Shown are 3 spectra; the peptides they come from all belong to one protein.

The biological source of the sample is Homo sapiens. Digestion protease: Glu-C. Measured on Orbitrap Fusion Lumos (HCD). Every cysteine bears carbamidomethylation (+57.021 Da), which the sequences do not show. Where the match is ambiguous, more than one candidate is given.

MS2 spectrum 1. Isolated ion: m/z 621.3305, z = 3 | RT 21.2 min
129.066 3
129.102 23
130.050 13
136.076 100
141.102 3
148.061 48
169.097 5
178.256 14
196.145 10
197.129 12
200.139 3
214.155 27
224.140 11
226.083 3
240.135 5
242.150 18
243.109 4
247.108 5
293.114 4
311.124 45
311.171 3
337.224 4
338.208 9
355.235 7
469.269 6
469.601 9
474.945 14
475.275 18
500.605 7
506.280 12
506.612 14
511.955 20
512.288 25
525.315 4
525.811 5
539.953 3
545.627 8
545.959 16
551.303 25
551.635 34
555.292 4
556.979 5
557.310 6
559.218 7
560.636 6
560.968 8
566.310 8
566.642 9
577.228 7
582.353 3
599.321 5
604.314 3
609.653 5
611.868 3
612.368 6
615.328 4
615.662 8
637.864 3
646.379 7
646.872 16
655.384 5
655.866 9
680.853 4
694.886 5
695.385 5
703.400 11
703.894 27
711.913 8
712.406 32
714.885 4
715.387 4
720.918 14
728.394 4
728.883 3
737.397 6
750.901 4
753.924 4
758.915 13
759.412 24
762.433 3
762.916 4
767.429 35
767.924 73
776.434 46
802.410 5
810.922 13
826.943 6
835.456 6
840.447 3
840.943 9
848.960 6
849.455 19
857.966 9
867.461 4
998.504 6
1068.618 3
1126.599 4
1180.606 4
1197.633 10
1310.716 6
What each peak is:
mz,ion
148.061,y1 +E
311.124,y2 +Y
810.922,y13++
867.461,y14++ +L
242.150,b2 +QL
355.235,b3 +I
655.384,b11++
712.406,b12++ +N
776.434,b13++ +Q
857.966,b14++ +Y
130.050,y1-H2O
293.114,y2-H2O
802.410,y13-NH3++
224.140,b2-H2O
337.224,b3-H2O
338.208,b3-NH3
525.315,b9-H2O++
525.811,b9-NH3++
582.353,b10-NH3++
646.379,b11-H2O++
646.872,b11-NH3++
703.400,b12-H2O++
703.894,b12-NH3++
767.429,b13-H2O++
767.924,b13-NH3++
848.960,b14-H2O++
849.455,b14-NH3++
214.155,a2
615.328,prec-H2O+++
615.662,prec-NH3+++
200.139,AK internal
243.109,NQ internal
136.076,immonium Y
Possible identities:
  QLIAKNRKDIENQYE (0.99)

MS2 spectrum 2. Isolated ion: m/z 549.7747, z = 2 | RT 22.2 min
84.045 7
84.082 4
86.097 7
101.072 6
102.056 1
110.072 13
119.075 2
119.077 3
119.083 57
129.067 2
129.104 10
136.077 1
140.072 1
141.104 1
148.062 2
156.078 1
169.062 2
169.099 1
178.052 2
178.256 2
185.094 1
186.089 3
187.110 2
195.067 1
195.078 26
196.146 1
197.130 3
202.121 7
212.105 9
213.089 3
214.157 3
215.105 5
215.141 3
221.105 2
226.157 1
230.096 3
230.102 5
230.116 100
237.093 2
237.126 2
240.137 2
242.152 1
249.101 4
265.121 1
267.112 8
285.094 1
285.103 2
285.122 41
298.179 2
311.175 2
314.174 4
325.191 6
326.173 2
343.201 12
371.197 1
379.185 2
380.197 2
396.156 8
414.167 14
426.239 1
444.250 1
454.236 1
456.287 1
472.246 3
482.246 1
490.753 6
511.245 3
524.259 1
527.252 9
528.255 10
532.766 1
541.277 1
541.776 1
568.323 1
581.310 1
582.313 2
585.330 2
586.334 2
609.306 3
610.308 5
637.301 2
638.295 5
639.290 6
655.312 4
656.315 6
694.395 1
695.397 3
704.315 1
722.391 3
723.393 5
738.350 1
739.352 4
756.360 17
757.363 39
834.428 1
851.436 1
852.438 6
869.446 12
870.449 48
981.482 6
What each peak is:
mz,ion
148.062,y1 +E
285.122,y2 +H
414.167,y3 +E
527.252,y4 +I
655.312,y5 +Q
756.360,y6 +T
869.446,y7 +I
230.116,b2 +TQ
343.201,b3 +I
444.250,b4 +T
267.112,y2-H2O
396.156,y3-H2O
637.301,y5-H2O
738.350,y6-H2O
851.436,y7-H2O
212.105,b2-H2O
213.089,b2-NH3
325.191,b3-H2O
326.173,b3-NH3
426.239,b4-H2O
202.121,a2
197.130,IT-H2O internal
214.157,QI-CO internal
215.141,IT internal
242.152,QI internal
371.197,QIE internal
380.197,IEH internal
456.287,ITQI internal
472.246,TQIE internal
84.045,immonium E-H2O
86.097,immonium L/I
101.072,immonium Q
102.056,immonium E
110.072,immonium H
Possible identities:
  TQITQIEHE (0.99)

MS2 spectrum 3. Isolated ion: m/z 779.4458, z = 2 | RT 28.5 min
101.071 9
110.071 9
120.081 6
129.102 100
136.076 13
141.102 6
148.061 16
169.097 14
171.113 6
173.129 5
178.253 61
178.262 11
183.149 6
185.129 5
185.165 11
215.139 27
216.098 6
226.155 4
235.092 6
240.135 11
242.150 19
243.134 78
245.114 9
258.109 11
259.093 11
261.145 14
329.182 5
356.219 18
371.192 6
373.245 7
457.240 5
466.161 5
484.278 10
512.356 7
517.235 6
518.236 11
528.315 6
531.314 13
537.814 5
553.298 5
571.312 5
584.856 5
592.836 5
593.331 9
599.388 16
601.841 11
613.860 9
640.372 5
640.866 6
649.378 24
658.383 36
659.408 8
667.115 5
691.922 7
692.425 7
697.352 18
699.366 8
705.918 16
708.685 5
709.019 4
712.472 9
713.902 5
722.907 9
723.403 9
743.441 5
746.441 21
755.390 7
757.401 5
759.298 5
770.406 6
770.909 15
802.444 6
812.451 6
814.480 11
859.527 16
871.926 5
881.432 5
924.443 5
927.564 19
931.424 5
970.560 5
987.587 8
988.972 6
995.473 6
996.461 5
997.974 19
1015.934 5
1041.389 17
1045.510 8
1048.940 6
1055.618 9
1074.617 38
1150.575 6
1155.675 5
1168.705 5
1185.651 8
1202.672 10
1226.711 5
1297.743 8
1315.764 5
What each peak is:
mz,ion
148.061,y1 +E
261.145,y2 +L
531.314,y5 +KAA
659.408,y6 +K
746.441,y7 +S
859.527,y8 +L
987.587,y9 +Q
1074.617,y10 +S
537.814,y10++
1202.672,y11 +Q
601.841,y11++
1315.764,y12 +L
658.383,y12++
722.907,y13++ +E
243.134,b2 +IE
356.219,b3 +L
484.278,b4 +Q
571.312,b5 +S
699.366,b6 +Q
812.451,b7 +L
1155.675,b10 +SKK
1226.711,b11 +A
613.860,b11++
1297.743,b12 +A
649.378,b12++
705.918,b13++ +L
970.560,y9-NH3
1185.651,y11-NH3
592.836,y11-H2O++
593.331,y11-NH3++
713.902,y13-H2O++
553.298,b5-H2O
640.372,b12-H2O++
640.866,b12-NH3++
215.139,a2
185.129,AL internal
216.098,QS internal
242.150,LQ internal
329.182,LQS internal
371.192,ELQ internal
457.240,LQSQ internal
101.071,immonium Q
723.403,y13++ M+1
Possible identities:
  IELQSQLSKKAALE (0.99)

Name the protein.
Keratin, type I cytoskeletal 9 (KRT9, P35527).

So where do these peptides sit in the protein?
QLIAKNRKDIENQYE (332-346), TQITQIEHE (347-355), IELQSQLSKKAALE (382-395).

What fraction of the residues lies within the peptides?
In residues: 38 of 623, or 6%.